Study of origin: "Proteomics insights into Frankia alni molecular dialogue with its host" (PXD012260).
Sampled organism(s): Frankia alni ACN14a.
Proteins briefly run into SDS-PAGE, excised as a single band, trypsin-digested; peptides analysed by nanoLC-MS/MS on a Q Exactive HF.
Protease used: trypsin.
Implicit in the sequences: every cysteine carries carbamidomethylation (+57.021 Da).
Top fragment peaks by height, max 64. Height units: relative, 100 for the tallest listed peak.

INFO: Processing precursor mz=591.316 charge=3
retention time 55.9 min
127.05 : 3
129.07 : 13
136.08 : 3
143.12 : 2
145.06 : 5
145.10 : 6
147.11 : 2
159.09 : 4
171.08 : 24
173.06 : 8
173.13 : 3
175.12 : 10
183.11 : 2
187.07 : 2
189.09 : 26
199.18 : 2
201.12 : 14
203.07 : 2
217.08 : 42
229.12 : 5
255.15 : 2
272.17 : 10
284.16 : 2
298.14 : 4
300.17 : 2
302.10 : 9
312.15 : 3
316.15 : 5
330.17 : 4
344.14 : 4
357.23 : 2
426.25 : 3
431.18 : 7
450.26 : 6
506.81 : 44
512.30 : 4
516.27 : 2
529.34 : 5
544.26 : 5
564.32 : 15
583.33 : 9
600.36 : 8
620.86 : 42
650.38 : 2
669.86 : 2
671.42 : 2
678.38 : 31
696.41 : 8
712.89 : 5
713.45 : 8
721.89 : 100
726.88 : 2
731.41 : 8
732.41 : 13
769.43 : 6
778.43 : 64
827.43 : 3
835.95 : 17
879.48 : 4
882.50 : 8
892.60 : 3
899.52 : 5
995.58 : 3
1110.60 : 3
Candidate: TDLSDLDLWLATRPR - high, 99%
Mods: none
Calculated mass: 1770.9264 Da
Explained intensity: 81%
Backbone bonds with an ion: 12 of 14
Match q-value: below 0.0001
Source protein: Protein-L-isoaspartate O-methyltransferase (FRAAL2702, Q0RMA4)
Species: Frankia alni
Observed mass: 1770.926 Da
Order not shown by the fragments: A11-R13
Ions assigned:
ion	m/z
y12(2+)	721.89
y13(2+)	778.43
y8(2+)	506.81
y10(2+)	620.86
b2	217.08
y11(2+)	678.38
a2	189.09
y14(2+)	835.95
y9(2+)	564.32
internal LS	201.12
y2	272.17
y1	175.12
y5-17	583.33
y5	600.36
y7-17	882.50
y6-17	696.41
y6	713.45
internal DLSD	431.18
y7(2+)	450.26
y13-18(2+)	769.43
internal DL	229.12
internal DLS	316.15
y7	899.52
y12-18(2+)	712.89
y4-17	512.30
internal DLD	344.14
Imm-W	159.09
b3	330.17
internal DLS-18	298.14
y9-17	1110.60
b3-18	312.15
y14-17(2+)	827.43
y8-17	995.58
internal LS-28	173.13
internal ATRP	426.25
internal LW	300.17
internal SD	203.07
y2-17	255.15
y6(2+)	357.23
y11-17(2+)	669.86
internal LS-18	183.11